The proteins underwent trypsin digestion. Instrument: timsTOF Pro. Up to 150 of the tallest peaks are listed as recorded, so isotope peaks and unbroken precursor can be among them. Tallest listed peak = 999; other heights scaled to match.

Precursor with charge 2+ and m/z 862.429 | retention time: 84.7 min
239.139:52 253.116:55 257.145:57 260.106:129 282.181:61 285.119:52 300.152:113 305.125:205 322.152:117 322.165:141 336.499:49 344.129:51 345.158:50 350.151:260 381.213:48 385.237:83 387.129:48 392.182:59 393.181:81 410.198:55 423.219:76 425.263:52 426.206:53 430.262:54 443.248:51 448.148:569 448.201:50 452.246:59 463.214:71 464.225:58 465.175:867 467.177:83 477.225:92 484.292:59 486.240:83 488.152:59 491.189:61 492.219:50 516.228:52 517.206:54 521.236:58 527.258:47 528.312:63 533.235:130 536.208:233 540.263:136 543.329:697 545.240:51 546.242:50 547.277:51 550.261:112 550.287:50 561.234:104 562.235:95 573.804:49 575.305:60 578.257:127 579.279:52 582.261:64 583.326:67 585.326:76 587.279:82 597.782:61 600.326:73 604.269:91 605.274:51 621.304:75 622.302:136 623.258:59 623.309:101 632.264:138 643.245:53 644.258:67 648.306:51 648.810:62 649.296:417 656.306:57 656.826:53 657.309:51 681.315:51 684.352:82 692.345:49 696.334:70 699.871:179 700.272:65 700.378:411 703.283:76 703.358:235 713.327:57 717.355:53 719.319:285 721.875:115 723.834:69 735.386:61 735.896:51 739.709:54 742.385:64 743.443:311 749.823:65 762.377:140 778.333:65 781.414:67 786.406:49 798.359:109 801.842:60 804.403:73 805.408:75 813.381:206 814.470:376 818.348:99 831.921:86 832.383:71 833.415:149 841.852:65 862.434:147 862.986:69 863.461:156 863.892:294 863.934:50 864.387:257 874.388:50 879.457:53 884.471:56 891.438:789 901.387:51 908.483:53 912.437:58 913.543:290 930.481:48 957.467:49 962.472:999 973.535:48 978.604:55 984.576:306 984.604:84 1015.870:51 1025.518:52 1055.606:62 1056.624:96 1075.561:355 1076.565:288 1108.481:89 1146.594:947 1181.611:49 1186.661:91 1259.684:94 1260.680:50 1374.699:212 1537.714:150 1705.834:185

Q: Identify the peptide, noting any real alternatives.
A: WYDIAIASTC[Carbamidomethyl]PWLK
Probability: 99%

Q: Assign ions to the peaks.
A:
ion	m/z
y(8)	962.472
y(10)	1146.594
b(3)	465.175
y(7)	891.438
y(4)	543.329
b(5)	649.296
y(9)	1075.561
y(9) isotope	1076.565
b(2)	350.151
y(5)	703.358
y(12)	1374.699
b(7)	833.415
b(6)	762.377
b(4)	578.257
a(2)	322.152
int DIA	300.152
a(4)	550.261
y(11)	1259.684
a(5)	621.304
y(6) isotope	805.408
y(6)	804.403
int YDIA	463.214
int YDI	392.182
y(11) isotope	1260.680
y(10)^2	573.804

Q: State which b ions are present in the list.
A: b2, b3, b4, b5, b6 and b7.